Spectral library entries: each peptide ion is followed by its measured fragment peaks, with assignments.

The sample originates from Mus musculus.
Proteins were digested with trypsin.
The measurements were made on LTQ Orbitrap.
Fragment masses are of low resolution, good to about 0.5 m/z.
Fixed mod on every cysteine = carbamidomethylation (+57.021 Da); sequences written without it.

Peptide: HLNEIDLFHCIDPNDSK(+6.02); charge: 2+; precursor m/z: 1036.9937
> 327.21	4
> 494.28	3 b4
> 548.35	8 y5-H2O
> 549.36	8
> 565.33	7
> 566.28	64 y5
> 567.41	9 y5 13C
> 607.32	6 b5
> 681.45	5 y6
> 705.21	3 b6-NH3
> 722.24	13 b6
> 723.31	3 b6 13C
> 754.34	3
> 786.25	3
> 835.35	7 b7
> 836.55	2 b7 13C
> 860.05	3
> 869.43	3
> 871.99	3
> 903.46	3
> 908.21	3
> 909.05	5
> 912.19	12 y15++
> 917.26	27
> 917.91	39 b15++
> 951.96	5
> 954.33	12 y8
> 955.33	3 y8 13C
> 961.17	9 b16++
> 968.73	6
> 970.01	4
> 982.46	13 b8
> 983.50	9 b8 13C
> 991.38	3
> 993.11	3
> 1018.75	11
> 1019.64	21
> 1020.61	3
> 1027.98	3 parent-H2O++
> 1091.38	9 y9
> 1092.33	4 y9 13C
> 1112.28	3
> 1119.35	10 b9
> 1120.27	6 b9 13C
> 1238.58	7 y10
> 1257.40	3
> 1279.58	4 b10
> 1333.61	4 y11-H2O
> 1351.54	20 y11
> 1352.50	8 y11 13C
> 1392.65	13 b11
> 1393.66	8 b11 13C
> 1466.66	4 y12
> 1467.68	4 y12 13C
> 1490.60	6 b12-NH3
> 1491.40	3
> 1507.65	100 b12
> 1508.73	58 b12 13C
> 1509.59	4
> 1580.16	4
> 1696.65	2
> 1823.93	4
> 1833.85	10 b15
> 1834.78	3 b15 13C
Match probability: 99%

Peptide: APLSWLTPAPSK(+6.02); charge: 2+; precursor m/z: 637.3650
> 282.17	8 b3
> 337.24	21 y3
> 466.49	16
> 467.59	9
> 492.34	10
> 505.00	24
> 505.61	29
> 537.14	11
> 548.34	9
> 552.64	12
> 555.12	8 b5
> 556.14	8
> 563.04	9
> 564.36	42
> 565.52	28
> 570.00	13
> 573.83	18
> 579.28	9
> 582.41	12
> 587.40	49
> 588.37	9
> 593.34	14
> 594.39	21
> 601.77	32 y11++
> 605.54	10
> 606.52	68 y6
> 607.60	12 y6 13C
> 614.90	27
> 615.77	86
> 616.60	14
> 618.47	20
> 619.41	35
> 620.28	14
> 625.14	22
> 625.97	10
> 627.87	91
> 628.69	100 parent-H2O++
> 650.46	9 b6-H2O
> 668.30	28 b6
> 687.53	55
> 688.51	16
> 698.47	12
> 718.82	11
> 719.55	30 y7
> 751.42	14 b7-H2O
> 769.17	14
> 807.22	15
> 812.62	11
> 813.59	11
> 814.48	10
> 843.58	8
> 904.47	9
> 905.44	29 y8
> 906.42	12 y8 13C
> 907.62	9
> 919.52	11 b9-H2O
> 937.57	12 b9
> 990.72	13
> 992.64	33 y9
> 1069.47	15
> 1105.72	10 y10
> 1120.80	9
> 1121.48	16 b11
> 1128.73	9
Match probability: 99%